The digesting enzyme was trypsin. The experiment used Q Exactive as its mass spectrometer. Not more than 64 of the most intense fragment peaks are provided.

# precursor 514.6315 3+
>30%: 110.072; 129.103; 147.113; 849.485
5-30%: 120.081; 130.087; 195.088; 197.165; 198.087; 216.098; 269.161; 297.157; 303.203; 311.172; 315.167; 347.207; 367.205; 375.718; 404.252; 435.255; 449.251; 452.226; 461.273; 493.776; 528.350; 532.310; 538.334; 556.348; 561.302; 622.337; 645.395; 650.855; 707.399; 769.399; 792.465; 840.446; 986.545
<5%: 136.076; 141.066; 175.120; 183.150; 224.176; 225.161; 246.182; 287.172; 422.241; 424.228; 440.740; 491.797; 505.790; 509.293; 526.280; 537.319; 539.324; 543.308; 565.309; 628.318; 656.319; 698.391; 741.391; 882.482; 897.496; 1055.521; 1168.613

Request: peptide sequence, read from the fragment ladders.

Precursor: m/z 514.6315; charge: 3+; neutral mass: 1540.873 Da.

The y ladder begins at 19.018 (water plus a proton) and is read from the C-terminus:
y1 147.113: +128.095 = K
y2 246.182: +99.069 = V
y3 303.203: +57.021 = G
y4 404.252: +101.049 = T
y5 461.273: +57.021 = G
y6 532.310: +71.037 = A
y7 645.395: +113.085 = L/I
y8 792.465: +147.070 = F
y9 849.485: +57.020 = G
y10 986.545: +137.060 = H
Remaining mass between the last y ion and MH+: 555.33 = an open gap

b ions read from the N-terminal end; the starting point is a proton (1.007):
b? 556.348: +555.341 = an open gap
b? 897.496: +341.148 = an open gap

From these steps alone: [gap 555.341]HGFLAGTGVK. L is written for L/I.

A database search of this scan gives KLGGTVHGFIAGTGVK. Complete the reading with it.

KLGGTV weighs 555.338, for the gap of 555.341.
Peptide mass: 1540.873 Da (calculated).

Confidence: almost certain, 99%
What each peak is: 110.072 (Imm-H); 120.081 (Imm-F); 129.103 (y1-H2O); 130.087 (y1-NH3); 147.113 (y1); 195.088 (int(HG)); 198.087 (int(GGT-H2O)); 216.098 (int(GGT)); 224.176 (b2-H2O); 225.161 (b2-NH3); 246.182 (y2); 303.203 (y3); 315.167 (int(GGTV)); 347.207 (b7^2+); 367.205 (b8-NH3^2+); 375.718 (b8^2+); 404.252 (y4); 440.740 (b9-NH3^2+); 449.251 (b9^2+); 461.273 (y5); 493.776 (y10^2+); 505.790 (b10^2+); 528.350 (a6); 532.310 (y6); 538.334 (b6-H2O); 539.324 (b6-NH3); 543.308 (y11^2+); 556.348 (b6); 645.395 (y7); 650.855 (y14^2+); 698.391 (b15^2+); 707.399 (y15^2+); 792.465 (y8); 849.485 (y9); 897.496 (b9); 986.545 (y10)